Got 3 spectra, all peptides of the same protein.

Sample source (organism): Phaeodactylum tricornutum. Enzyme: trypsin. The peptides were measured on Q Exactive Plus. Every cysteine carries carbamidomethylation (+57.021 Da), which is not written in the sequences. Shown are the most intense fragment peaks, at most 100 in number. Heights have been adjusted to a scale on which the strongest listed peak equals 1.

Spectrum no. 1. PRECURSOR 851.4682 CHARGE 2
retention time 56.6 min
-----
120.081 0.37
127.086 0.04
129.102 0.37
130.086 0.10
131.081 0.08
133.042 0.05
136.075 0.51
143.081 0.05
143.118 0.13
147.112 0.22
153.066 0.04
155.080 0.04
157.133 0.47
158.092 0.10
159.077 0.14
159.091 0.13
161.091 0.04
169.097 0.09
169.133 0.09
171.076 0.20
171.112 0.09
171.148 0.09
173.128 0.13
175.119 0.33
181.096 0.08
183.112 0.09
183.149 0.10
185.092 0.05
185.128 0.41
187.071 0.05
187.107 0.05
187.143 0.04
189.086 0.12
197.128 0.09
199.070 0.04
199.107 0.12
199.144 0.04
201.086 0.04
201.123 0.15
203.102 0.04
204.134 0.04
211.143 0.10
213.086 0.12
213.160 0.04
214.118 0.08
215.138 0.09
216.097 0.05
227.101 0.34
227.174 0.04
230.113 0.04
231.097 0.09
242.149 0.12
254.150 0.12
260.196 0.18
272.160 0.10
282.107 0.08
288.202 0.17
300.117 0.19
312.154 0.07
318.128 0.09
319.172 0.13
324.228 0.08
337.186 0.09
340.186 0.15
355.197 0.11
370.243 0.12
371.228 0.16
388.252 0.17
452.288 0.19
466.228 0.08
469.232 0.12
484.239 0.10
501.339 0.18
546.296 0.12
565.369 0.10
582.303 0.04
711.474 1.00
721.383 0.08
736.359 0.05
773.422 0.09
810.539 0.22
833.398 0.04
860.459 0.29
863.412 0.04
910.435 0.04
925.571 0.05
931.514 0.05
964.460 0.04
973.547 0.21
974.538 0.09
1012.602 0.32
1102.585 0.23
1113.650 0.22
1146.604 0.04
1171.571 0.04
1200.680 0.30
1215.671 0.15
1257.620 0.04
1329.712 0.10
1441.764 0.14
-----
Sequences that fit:
#1 ALSTESTSDVPLLQIK [secure]
Matched peaks: 129.102 = y(1)-H2O, 130.086 = y(1)-NH3, 147.112 = y(1), 157.133 = a(2), 185.128 = b(2), 254.150 = b(3)-H2O, 260.196 = y(2), 272.160 = b(3), 300.117 = internal STE-H2O, 312.154 = internal DVP, 318.128 = internal STE, 324.228 = internal PLL, 355.197 = b(4)-H2O, 370.243 = y(3)-H2O, 371.228 = y(3)-NH3, 388.252 = y(3), 452.288 = internal PLLQ, 484.239 = b(5)-H2O, 501.339 = y(4), 565.369 = internal PLLQI, 711.474 = y(6), 810.539 = y(7), 925.571 = y(8), 1012.602 = y(9), 1113.650 = y(10), 1200.680 = y(11), 1329.712 = y(12)

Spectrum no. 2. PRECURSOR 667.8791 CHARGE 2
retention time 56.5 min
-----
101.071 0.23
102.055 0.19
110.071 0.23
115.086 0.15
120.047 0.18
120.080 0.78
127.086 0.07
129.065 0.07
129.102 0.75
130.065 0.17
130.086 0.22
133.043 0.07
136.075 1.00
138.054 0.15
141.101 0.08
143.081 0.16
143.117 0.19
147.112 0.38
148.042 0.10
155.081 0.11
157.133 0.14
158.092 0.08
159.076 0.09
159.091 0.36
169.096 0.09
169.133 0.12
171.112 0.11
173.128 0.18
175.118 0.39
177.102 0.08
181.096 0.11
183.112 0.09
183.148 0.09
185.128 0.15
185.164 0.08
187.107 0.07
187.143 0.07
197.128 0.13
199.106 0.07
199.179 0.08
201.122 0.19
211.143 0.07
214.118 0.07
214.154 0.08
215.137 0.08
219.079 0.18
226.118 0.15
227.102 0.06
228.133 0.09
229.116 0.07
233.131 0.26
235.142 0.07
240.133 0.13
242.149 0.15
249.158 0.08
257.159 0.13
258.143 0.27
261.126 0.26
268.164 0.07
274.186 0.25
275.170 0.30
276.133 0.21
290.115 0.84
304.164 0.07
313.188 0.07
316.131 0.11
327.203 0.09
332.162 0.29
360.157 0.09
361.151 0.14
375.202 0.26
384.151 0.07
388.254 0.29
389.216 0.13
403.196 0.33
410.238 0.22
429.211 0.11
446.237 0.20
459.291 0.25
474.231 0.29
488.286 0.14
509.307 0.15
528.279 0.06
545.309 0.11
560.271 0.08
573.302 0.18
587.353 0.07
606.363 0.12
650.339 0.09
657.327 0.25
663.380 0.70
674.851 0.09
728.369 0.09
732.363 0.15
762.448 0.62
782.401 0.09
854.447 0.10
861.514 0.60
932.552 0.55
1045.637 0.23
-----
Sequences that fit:
#1 AAM[Oxidation]LAVVGFALQK [secure]
Matched peaks: 101.071 = imm(Q), 115.086 = a(2), 120.080 = imm(F), 129.102 = y(1)-H2O, 130.086 = y(1)-NH3, 143.081 = b(2), 147.112 = y(1), 226.118 = b(3)-CH4SO, 257.159 = y(2)-H2O, 258.143 = y(2)-NH3, 275.170 = y(2), 276.133 = internal GFA, 290.115 = b(3), 304.164 = internal VGF, 313.188 = internal ALQ, 327.203 = internal AVVG, 332.162 = internal AM[Oxidation]L, 375.202 = a(4), 388.254 = y(3), 389.216 = internal GFAL, 403.196 = b(4), 410.238 = b(5)-CH4SO, 459.291 = y(4), 474.231 = b(5), 509.307 = b(6)-CH4SO, 545.309 = a(6), 573.302 = b(6), 606.363 = y(5), 663.380 = y(6), 762.448 = y(7), 861.514 = y(8), 932.552 = y(9), 1045.637 = y(10)

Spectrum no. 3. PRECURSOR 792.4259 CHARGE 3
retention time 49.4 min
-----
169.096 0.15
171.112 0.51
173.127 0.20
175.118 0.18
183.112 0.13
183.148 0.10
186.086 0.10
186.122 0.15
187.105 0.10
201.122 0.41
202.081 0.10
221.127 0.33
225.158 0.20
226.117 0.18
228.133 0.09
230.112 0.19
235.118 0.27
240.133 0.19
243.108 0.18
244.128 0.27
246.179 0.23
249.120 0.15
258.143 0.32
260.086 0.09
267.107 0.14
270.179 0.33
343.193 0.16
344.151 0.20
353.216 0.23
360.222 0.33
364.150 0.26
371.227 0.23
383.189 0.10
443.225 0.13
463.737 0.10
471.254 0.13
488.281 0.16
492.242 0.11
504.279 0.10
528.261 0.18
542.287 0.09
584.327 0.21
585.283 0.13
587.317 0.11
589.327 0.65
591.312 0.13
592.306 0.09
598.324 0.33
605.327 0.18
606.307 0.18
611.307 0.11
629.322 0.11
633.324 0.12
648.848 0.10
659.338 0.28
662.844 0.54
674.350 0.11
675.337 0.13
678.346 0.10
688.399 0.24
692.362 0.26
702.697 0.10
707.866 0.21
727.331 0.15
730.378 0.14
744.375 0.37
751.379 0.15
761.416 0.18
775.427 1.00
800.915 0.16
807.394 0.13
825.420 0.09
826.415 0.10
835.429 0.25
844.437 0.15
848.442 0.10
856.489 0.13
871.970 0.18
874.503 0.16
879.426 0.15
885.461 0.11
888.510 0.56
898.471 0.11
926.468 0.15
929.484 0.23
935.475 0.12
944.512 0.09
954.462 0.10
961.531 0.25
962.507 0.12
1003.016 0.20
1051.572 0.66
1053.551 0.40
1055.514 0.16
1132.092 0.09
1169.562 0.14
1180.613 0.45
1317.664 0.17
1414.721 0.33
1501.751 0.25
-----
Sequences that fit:
#1 LGVTFDKISPHEYLSVTQNVK [secure]
Matched peaks: 169.096 = internal SV-H2O, 171.112 = b(2), 173.127 = internal VT-CO, 183.112 = internal VT-H2O, 187.105 = internal SV, 201.122 = internal VT, 221.127 = internal TF-CO, 230.112 = internal TQ, 235.118 = internal PH, 240.133 = internal GVT-H2O, 243.108 = internal QN, 244.128 = internal DK, 246.179 = y(2), 249.120 = internal TF, 258.143 = internal GVT, 267.107 = internal HE, 270.179 = b(3), 343.193 = y(3)-NH3, 353.216 = b(4)-H2O, 360.222 = y(3), 364.150 = internal TFD, 371.227 = b(4), 443.225 = internal VTQN, 471.254 = y(4)-NH3, 488.281 = y(4), 492.242 = internal TFDK, 504.279 = internal FDKI, 589.327 = y(5), 598.324 = b(11)^2, 605.327 = a(6), 633.324 = b(6), 659.338 = y(11)^2, 662.844 = b(12)^2, 688.399 = y(6), 702.697 = y(18)^3, 707.866 = y(12)^2, 744.375 = b(13)^2, 751.379 = y(13)^2, 761.416 = b(7), 775.427 = y(7), 800.915 = b(14)^2, 835.429 = b(15)-H2O^2, 844.437 = b(15)^2, 856.489 = b(8)-H2O, 871.970 = y(15)^2, 874.503 = b(8), 885.461 = b(16)-NH3^2, 888.510 = y(8), 929.484 = y(16)^2, 944.512 = b(9)-NH3, 961.531 = b(9), 1003.016 = y(17)^2, 1051.572 = y(9), 1053.551 = y(18)^2, 1180.613 = y(10), 1317.664 = y(11), 1414.721 = y(12), 1501.751 = y(13)

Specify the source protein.
Uncharacterized protein (PTTT1_LOCUS32895, A0A8J9X8U2).

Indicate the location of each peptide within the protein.
ALSTESTSDVPLLQIK (32-47), AAMLAVVGFALQK (97-109), LGVTFDKISPHEYLSVTQNVK (110-130).

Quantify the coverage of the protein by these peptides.
50 of the 239 residues, or 21%.